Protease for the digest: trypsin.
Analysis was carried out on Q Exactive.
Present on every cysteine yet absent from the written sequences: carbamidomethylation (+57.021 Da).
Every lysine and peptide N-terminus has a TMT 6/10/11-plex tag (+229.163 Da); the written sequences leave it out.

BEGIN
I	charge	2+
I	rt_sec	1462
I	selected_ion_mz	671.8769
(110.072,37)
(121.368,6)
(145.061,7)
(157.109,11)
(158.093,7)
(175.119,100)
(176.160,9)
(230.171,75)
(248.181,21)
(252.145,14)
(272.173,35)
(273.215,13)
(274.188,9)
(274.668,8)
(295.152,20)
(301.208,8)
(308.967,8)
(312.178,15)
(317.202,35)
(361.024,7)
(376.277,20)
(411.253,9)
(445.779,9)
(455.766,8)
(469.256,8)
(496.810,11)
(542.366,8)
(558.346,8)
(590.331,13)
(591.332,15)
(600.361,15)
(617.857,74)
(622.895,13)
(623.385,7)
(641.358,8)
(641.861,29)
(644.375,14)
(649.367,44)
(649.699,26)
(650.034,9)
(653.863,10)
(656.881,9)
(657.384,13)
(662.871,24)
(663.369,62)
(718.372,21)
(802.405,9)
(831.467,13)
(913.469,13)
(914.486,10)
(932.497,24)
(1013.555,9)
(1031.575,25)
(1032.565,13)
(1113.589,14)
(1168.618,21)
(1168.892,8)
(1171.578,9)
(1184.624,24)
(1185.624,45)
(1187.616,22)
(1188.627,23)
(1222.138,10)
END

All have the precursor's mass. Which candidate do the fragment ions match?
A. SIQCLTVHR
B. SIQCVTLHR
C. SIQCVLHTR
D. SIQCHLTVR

A. Matching b and y ions: 11 for A, 8 for B, 6 for C and 7 for D.

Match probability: 99%
Fragment assignments: 175.119 (y1), 312.178 (y2), 411.253 (y3), 913.469 (y7), 317.202 (b1), 558.346 (b3), 718.372 (b4), 831.467 (b5), 932.497 (b6), 1031.575 (b7), 1168.618 (b8), 157.109 (y1-H2O), 158.093 (y1-NH3), 295.152 (y2-NH3), 914.486 (b6-H2O), 1013.555 (b7-H2O), 662.871 (p-H2O²⁺), 663.369 (p-NH3²⁺), 110.072 (Imm-H), 230.171 (cleaved tag)